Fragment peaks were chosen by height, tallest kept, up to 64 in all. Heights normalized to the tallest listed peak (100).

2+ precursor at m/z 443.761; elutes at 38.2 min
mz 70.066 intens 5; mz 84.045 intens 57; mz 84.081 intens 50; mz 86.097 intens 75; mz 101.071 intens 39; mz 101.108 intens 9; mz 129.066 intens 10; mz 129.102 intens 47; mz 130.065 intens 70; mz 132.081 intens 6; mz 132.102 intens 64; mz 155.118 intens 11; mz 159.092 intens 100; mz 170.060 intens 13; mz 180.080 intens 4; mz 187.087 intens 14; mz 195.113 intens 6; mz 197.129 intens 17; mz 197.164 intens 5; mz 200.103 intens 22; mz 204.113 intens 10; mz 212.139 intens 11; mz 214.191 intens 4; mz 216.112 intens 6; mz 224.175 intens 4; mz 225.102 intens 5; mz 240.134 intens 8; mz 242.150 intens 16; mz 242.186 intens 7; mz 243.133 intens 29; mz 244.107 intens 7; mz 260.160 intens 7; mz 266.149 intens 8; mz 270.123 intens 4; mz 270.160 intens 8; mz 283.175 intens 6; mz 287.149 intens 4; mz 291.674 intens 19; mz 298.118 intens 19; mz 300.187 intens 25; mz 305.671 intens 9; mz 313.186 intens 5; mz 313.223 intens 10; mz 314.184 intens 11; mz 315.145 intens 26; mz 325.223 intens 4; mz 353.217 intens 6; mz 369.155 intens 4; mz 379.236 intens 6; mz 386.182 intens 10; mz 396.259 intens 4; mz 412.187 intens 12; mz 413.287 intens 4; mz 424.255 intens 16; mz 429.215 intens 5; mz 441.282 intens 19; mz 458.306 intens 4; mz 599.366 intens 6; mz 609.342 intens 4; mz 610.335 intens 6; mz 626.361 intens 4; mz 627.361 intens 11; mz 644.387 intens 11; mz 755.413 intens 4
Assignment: KIAQWQL (98%)
Theoretical neutral mass: 885.5072 Da
Matched intensity: 57%
Backbone bonds with an ion: 5 of 6
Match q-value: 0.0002
From protein: Soluble lytic murein transglycosylase SdpA (sdpA, A0A0H3C7P1)
Protein positions: 88-94
Taxon: Caulobacter vibrioides
Termini: one end was not made by the enzyme
Order not shown by the fragments: K1-I2
Fragment matches:
mz,ion
132.102,y1
260.160,y2
242.186,b2
313.223,b3
441.282,b4
627.361,b5
314.184,b5^2
755.413,b6
242.150,y2-18
243.133,y2-17
429.215,y3-17
224.175,b2-18
424.255,b4-17
212.139,b4-18^2
610.335,b5-17
305.671,b5-17^2
101.108,a1
214.191,a2
413.287,a4
599.366,a5
313.186,IAQ internal
386.182,AQW internal
84.045,immonium Q-17
84.081,immonium K-17
86.097,immonium L/I
101.071,immonium Q
159.092,immonium W

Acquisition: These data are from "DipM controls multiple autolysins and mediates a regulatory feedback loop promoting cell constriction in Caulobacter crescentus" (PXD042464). Species: Caulobacter vibrioides. The sample: strain: NA1000 derivative; material: cells; extract: anti-FLAG co-immunoprecipitation after formaldehyde crosslinking. Proteins were cut into peptides with trypsin. Note that the data were acquired on Q Exactive Plus with HCD fragmentation.